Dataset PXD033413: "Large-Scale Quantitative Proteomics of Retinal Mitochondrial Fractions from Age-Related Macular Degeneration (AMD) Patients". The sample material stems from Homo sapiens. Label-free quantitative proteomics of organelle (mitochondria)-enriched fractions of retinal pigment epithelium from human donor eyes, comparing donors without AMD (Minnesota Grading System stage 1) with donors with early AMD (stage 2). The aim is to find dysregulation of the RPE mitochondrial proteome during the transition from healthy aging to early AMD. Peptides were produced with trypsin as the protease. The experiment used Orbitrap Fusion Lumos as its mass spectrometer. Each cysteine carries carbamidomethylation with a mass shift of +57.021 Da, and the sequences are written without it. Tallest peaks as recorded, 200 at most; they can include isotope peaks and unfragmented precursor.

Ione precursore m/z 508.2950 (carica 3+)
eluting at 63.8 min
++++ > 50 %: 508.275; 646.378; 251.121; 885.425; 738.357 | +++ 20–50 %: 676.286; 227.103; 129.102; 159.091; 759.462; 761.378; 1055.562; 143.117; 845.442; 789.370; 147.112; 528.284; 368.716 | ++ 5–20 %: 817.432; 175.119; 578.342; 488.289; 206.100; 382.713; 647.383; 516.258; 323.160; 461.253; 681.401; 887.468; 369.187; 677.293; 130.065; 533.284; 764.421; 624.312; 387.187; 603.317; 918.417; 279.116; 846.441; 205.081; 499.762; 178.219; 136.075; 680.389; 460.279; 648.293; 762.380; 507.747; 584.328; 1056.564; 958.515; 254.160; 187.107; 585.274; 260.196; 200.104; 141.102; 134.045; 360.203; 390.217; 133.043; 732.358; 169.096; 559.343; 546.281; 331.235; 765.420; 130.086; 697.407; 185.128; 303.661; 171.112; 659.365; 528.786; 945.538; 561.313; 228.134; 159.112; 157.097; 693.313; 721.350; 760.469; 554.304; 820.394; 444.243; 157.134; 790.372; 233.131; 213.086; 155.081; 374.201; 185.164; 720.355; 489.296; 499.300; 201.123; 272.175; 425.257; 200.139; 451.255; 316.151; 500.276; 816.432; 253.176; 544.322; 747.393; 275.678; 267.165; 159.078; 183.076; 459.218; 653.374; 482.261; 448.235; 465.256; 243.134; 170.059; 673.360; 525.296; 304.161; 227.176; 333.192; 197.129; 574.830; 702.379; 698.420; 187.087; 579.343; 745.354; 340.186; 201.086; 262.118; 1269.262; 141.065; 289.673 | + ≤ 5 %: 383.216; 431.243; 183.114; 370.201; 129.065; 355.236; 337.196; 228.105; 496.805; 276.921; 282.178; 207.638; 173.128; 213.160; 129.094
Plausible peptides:
- KAHQLWLSVEALK (99%)
Chemical formula: C71H115N19O18; Error: -2.3 ppm; Cleavages seen: 11 of 12; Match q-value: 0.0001
Fragment ions:
m/z 129.102: y1-H2O
m/z 130.086: y1-NH3
m/z 147.112: y1
m/z 159.091: imm. W
m/z 183.114: b2-NH3
m/z 200.139: b2
m/z 233.131: b4²⁺
m/z 260.196: y2
m/z 289.673: b5²⁺
m/z 331.235: y3
m/z 337.196: b3
m/z 374.201: b6-NH3²⁺
m/z 382.713: b6²⁺
m/z 383.216: b6²⁺+i
m/z 448.235: b4-NH3
m/z 460.279: y4
m/z 465.256: b4
m/z 559.343: y5
m/z 561.313: b5-NH3
m/z 578.342: b5
m/z 579.343: b5+i
m/z 646.378: y6
m/z 647.383: y6+i
m/z 653.374: y11-H2O²⁺
m/z 747.393: b6-NH3
m/z 759.462: y7
m/z 760.469: y7+i
m/z 764.421: b6
m/z 765.420: b6+i
m/z 945.538: y8
Probably mixed in: MFNYAGWK (2+), giving b2 279.116, y2 333.192, y4 461.253, y5 624.312, y6 738.357, y7 885.425